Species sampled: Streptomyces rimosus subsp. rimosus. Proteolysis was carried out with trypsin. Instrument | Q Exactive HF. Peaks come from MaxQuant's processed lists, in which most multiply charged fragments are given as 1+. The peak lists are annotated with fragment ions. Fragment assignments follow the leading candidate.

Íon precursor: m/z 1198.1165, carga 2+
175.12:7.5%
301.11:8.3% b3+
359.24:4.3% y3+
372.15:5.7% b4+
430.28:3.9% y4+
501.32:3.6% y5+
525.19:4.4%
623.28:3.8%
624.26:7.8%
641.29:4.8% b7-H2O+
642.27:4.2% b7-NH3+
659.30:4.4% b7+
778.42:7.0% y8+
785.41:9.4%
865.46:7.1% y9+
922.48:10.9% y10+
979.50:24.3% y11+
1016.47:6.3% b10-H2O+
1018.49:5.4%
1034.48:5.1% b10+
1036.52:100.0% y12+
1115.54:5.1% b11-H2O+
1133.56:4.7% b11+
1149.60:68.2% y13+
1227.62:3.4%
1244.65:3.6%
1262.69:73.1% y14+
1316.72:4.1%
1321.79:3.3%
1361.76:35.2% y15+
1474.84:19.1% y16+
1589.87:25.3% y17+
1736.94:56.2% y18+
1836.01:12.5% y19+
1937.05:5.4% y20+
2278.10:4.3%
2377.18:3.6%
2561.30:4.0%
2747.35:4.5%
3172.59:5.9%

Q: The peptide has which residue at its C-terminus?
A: Arginine, symbol R.

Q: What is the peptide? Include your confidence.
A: ANDASTVFDLVILGGGSGGYAAALR
Reliability: 99%
Close rivals: -

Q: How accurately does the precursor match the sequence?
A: Theoretical m/z = 1198.1162, thus error = +0.2 ppm.

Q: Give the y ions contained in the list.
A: y3, y4, y5, y8, y9, y10, y11, y12, y13, y14, y15, y16, y17, y18, y19 and y20.

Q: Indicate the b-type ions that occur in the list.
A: b3, b4, b7, b10 and b11.

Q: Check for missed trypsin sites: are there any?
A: Count: 0.